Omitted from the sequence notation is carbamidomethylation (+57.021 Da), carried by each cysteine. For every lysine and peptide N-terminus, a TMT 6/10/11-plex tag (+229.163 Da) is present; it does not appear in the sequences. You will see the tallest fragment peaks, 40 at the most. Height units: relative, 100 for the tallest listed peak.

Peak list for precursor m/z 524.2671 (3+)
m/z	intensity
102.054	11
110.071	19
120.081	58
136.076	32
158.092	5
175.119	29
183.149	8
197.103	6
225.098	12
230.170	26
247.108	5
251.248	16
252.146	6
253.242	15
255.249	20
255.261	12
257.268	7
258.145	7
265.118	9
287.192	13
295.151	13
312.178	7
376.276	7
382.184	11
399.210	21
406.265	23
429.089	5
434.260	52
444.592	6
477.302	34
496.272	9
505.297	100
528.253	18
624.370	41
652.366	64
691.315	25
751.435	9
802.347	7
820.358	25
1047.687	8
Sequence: GFAFVEYESHR - very strong
Monoisotopic mass: 1569.7779 Da
Intensity explained: 83%
Cleavages seen: 10 of 10
Neutral mass: 1569.779 Da
Order not fixed by the main ion series: none
Fragment assignments:
- 175.119: y1
- 312.178: y2
- 399.210: y3
- 528.253: y4
- 691.315: y5
- 820.358: y6
- 287.192: b1
- 434.260: b2
- 505.297: b3
- 652.366: b4
- 751.435: b5
- 158.092: y1-NH3
- 295.151: y2-NH3
- 382.184: y3-NH3
- 802.347: y6-H2O
- 406.265: a2
- 477.302: a3
- 624.370: a4
- 197.103: internal SH-CO
- 225.098: internal SH
- 102.054: E immonium
- 110.071: H immonium
- 120.081: F immonium
- 136.076: Y immonium
- 230.170: intact tag

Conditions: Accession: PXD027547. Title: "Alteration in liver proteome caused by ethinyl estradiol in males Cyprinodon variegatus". The sample was obtained from Cyprinodon variegatus. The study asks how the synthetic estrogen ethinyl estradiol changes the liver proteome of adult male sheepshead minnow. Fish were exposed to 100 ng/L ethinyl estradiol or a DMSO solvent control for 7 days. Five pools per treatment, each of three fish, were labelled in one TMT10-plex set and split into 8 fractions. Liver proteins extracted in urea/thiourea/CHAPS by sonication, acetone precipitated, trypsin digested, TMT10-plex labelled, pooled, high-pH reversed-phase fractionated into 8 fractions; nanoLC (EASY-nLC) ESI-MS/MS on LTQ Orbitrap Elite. Sample details: run type: fraction series; material: liver; sex: male; TMT mix: 5 ethinyl estradiol 100 ng/L pools and 5 solvent control (DMSO) pools; time: 7 days exposure. Enzymatic digestion was performed using trypsin. Spectrometer: LTQ Orbitrap Elite.